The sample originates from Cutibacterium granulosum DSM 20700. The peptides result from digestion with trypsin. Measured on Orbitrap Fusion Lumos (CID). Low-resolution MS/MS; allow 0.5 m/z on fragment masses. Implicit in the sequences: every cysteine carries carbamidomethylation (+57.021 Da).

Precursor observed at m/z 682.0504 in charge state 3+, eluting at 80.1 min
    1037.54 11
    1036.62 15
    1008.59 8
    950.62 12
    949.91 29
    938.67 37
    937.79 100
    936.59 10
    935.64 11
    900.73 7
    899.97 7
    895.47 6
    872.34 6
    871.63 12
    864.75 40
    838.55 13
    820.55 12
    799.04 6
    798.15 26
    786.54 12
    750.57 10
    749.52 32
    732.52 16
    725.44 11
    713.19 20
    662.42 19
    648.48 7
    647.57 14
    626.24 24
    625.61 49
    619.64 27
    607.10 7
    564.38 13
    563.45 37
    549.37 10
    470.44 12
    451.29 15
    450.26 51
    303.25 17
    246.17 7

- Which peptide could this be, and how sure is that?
  AVPLSVEQALTDASVLFGVK
P(correct): 99%

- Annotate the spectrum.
  y2 246.17, y3 303.25, y4 450.26, y5 563.45, y6 662.42, y7 749.52, y8 820.55, y9 935.64, y10 1036.62, y18 2+ 937.79, b9 895.47, b10 1008.59, b16 2+ 798.15, b17 2+ 871.63, b18 2+ 899.97, b19 2+ 949.91, b6-H2O 549.37, y7-NH3 or b15-H2O 2+ 732.52, y4 M+1 451.29, y5 M+1 564.38, y7 M+1 750.57, y10 M+1 1037.54

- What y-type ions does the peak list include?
  y2, y3, y4, y5, y6, y7, y8, y9, y10 and y18.

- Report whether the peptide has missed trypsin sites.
  No, none.

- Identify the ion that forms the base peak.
  m/z: 937.79 | Ion: y18 2+ | Description: the last 18 residues (PLSVEQALTDASVLFGVK), charge 2+